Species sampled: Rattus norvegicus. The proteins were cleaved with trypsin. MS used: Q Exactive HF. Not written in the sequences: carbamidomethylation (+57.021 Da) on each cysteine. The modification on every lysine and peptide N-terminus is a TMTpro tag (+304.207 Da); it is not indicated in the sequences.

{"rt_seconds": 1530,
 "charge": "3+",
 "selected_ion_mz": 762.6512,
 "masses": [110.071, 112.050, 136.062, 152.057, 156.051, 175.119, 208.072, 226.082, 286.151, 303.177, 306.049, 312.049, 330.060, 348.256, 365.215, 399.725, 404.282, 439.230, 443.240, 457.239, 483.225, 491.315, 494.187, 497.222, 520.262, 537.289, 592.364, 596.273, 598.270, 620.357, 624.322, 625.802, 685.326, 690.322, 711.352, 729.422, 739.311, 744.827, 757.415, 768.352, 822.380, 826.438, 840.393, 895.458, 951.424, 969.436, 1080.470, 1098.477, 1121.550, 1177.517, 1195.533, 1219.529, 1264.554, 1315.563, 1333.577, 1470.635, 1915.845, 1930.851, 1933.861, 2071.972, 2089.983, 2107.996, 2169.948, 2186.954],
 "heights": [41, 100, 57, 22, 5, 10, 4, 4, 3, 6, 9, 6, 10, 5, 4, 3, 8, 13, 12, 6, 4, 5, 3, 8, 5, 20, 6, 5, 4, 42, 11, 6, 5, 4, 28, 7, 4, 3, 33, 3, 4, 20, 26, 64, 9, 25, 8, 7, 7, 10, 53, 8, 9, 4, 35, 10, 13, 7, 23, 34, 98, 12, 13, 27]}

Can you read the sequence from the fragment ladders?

The 3+ precursor at m/z 762.6512 corresponds to a neutral mass of 2284.932 Da.

Start at 19.018 (water plus a proton) and follow the y series from the C-terminus:
y1 175.119: +156.101 = R
y2 303.177: +128.058 = Q
y4 537.289: +234.112 = tentatively A + Y, or F + S, or H + P, order unknown
y5 624.322: +87.033 = S
y6 711.352: +87.030 = S
y7 840.393: +129.041 = E
y8 969.436: +129.043 = E
y9 1098.477: +129.041 = E
y10 1195.533: +97.056 = P
Last y -> MH+ (whole peptide): 1090.41 = a gap (residues unknown)

b-ion ladder, read starting at the N-terminus, from a single proton (1.007):
b1 404.282: +403.275 = V with the terminal +304.21
b2 491.315: +87.033 = S
b3 620.357: +129.042 = E
b4 757.415: +137.058 = H

Between the cleavages of b 757.415 and y 1195.533, by the precursor mass: 334.00 = a gap (residues unknown)

Sequence with mass gaps: VSEH[334.00]PEEESS[234.112]QR.

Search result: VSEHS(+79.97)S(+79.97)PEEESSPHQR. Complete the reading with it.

S(+79.97)S(+79.97) weighs 333.997, for the gap of 334.00.
PH weighs 234.112, for the gap of 234.112.
Peptide mass: 2284.932 Da (calculated).

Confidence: 99%
Fragment ions: 1195.533 y10 | 620.357 b3 | 110.071 imm(H) | 757.415 b4 | 711.352 y6 | 840.393 y7 | 969.436 y8 | 826.438 b5-H3PO4 | 537.289 y4 | 624.322 y5 | 1177.517 y10-H2O | 175.119 y1 | 1264.554 y11-H3PO4 | 951.424 y8-H2O | 404.282 b1 | 497.222 b6-H3PO4++ | 1219.529 b8-H3PO4 | 1080.470 y9-H2O | 1098.477 y9 | 729.422 a4 | 592.364 a3 | 303.177 y2 | 520.262 y4-NH3 | 491.315 b2 | 739.311 b10-H3PO4++ | 598.270 y10++ | 822.380 y7-H2O | 286.151 y2-NH3